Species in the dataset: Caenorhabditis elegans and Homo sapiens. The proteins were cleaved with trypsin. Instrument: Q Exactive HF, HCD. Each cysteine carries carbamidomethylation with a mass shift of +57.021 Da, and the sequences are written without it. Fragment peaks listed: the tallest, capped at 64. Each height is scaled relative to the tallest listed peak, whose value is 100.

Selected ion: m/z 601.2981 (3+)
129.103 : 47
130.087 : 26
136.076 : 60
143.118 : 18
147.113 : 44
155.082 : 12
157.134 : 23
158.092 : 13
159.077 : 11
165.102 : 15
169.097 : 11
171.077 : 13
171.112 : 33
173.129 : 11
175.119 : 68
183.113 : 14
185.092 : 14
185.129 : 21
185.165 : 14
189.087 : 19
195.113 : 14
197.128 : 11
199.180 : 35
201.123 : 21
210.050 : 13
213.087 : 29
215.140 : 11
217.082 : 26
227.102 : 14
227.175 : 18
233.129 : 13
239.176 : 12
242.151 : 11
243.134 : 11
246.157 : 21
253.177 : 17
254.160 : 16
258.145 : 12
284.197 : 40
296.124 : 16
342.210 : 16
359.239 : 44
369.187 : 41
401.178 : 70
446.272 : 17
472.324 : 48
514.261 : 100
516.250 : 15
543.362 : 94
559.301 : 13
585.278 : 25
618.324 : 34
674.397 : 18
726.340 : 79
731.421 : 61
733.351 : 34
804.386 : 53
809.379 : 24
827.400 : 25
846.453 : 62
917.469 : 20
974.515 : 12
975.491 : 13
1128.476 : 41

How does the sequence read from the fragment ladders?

The precursor appears at m/z 601.2981 with charge 3+; its neutral mass is 1800.872 Da.

For the y series, read from the C-terminus and start from water plus a proton (19.018):
y1 175.119: +156.101 = R
y2 246.157: +71.038 = A
y3 359.239: +113.082 = L/I
y4 472.324: +113.085 = L/I
y5 543.362: +71.038 = A
y6 674.397: +131.035 = M
y7 731.421: +57.024 = G
y8 846.453: +115.032 = D
y9 975.491: +129.038 = E
Gap from the last y ion to MH+: 826.39 = a stretch that the mass alone does not identify

b-ion series, N-terminus onward, starting at 1.007 (a proton):
b(n) 401.178: +400.171 = a stretch that the mass alone does not identify
b(n) 514.261: +113.083 = L/I
b(n) 726.340: +212.079 = a gap (could be D + P, in either order)
b(n) 1128.476: +402.136 = a stretch that the mass alone does not identify

The complement of y 975.491 lies 101.06 from b 726.340: T

Together the steps give [400.171 Da]L[212.079 Da]TEDGMALLAR, with each open stretch written as its mass. I and L are not distinguished.

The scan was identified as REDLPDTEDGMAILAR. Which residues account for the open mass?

400.171 Da is RED, whose residues add up to 400.171.
212.079 Da is PD, whose residues add up to 212.080.
The whole peptide comes to 1800.868 Da, against 1800.872 measured.

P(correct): 0.99
Fragment matches: 175.119 is y1 | 246.157 is y2 | 359.239 is y3 | 472.324 is y4 | 543.362 is y5 | 674.397 is y6 | 731.421 is y7 | 846.453 is y8 | 975.491 is y9 | 401.178 is b3 | 514.261 is b4 | 726.340 is b6 | 1128.476 is b10 | 158.092 is y1-NH3 | 342.210 is y3-NH3 | 809.379 is b7-H2O | 157.134 is int. AI-CO | 185.092 is int. PD-CO | 185.129 is int. AI | 189.087 is int. DT-CO | 199.180 is int. IL-CO | 213.087 is int. PD | 217.082 is int. DT | 227.175 is int. IL